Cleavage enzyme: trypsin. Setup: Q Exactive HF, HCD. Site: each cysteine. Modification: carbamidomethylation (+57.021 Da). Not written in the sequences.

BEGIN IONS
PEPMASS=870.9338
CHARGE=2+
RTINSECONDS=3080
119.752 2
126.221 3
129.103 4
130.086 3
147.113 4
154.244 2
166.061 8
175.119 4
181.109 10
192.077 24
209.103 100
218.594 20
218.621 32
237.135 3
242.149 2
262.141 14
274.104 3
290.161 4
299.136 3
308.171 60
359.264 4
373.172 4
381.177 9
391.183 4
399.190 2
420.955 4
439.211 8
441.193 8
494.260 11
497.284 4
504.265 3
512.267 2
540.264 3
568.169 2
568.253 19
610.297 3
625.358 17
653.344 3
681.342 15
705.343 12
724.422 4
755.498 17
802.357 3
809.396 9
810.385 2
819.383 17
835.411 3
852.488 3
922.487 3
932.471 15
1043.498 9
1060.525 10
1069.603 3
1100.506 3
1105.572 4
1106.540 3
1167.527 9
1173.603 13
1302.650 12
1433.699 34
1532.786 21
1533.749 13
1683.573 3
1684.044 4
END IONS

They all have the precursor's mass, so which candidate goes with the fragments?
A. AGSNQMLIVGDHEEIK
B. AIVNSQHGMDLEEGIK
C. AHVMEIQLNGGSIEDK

Best fit: C
b and y ions matched: 2 for A, 2 for B and 20 for C.

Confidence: 0.99
What each peak is:
- 147.113: y1 +K
- 262.141: y2 +D
- 391.183: y3 +E
- 504.265: y4 +I
- 705.343: y7 +GGS
- 819.383: y8 +N
- 932.471: y9 +L
- 1060.525: y10 +Q
- 1173.603: y11 +I
- 1302.650: y12 +E
- 1433.699: y13 +M
- 1532.786: y14 +V
- 835.411: y15²⁺ +H
- 209.103: b2 +AH
- 308.171: b3 +V
- 439.211: b4 +M
- 568.253: b5 +E
- 681.342: b6 +I
- 809.396: b7 +Q
- 922.487: b8 +L
- 129.103: y1-H2O
- 130.086: y1-NH3
- 373.172: y3-H2O
- 802.357: y8-NH3
- 1043.498: y10-NH3
- 290.161: b3-H2O
- 610.297: b12-H2O²⁺
- 181.109: a2
- 653.344: a6
- 237.135: internal-HV
- 242.149: internal-IQ